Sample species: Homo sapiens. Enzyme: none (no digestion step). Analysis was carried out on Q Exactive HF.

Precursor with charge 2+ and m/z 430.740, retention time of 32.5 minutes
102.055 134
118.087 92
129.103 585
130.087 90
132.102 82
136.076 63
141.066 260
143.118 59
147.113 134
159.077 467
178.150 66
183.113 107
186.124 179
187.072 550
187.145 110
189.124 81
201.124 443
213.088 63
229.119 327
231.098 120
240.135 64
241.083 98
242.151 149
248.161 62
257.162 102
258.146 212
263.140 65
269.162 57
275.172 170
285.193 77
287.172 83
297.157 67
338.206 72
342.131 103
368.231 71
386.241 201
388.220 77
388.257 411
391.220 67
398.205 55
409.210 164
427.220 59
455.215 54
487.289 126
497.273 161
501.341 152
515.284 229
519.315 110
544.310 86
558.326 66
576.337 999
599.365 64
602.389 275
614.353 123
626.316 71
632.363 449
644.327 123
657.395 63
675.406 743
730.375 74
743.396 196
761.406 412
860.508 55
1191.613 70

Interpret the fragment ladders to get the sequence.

Precursor (2+) at m/z 430.740: neutral mass 859.465 Da.

Starting from water plus a proton (19.018), the y series reads from the C-terminus:
y1 118.087: +99.069 = V
y(n) 632.363: +514.276 = a stretch of undetermined residues
y(n) 761.406: +129.043 = E
What remains between the final y ion and the whole peptide (MH+)? 99.07 = V

The b ladder begins at 1.007 (a proton) and is read from the N-terminus:
b2 229.119: +228.112 = a mass that would fit D + L/I, or E + V, or M + P
b(n) 515.284: +286.165 = a stretch of undetermined residues
b(n) 614.353: +99.069 = V
b(n) 743.396: +129.043 = E
MH+ less water exceeds the last b ion by 99.07, corresponding to V

So far the sequence reads VE(286.165 Da)VEV, with masses in place of the unread parts.

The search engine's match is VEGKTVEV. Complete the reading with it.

- GKT: calculated 286.164, observed 286.165
Calculated mass 859.465 Da; observed 859.465 Da.

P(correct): 0.99
Identified fragments: immonium E = 102.055, y1 = 118.087, a2 = 201.124, b2 = 229.119, b5++ = 258.146, internal GKT-H2O = 269.162, internal GKT = 287.172, internal GKTV = 386.241, a5 = 487.289, b5-H2O = 497.273, b5 = 515.284, b6 = 614.353, y6 = 632.363, b7 = 743.396, y7 = 761.406
Likely co-fragmented peptide: GEVGKTTGI/2 at m/z 431.24, with y1 = 132.102, b2 = 187.072, y2 = 189.124, y4 = 391.220, y5 = 519.315, y6 = 576.337, y7 = 675.406, b8 = 730.375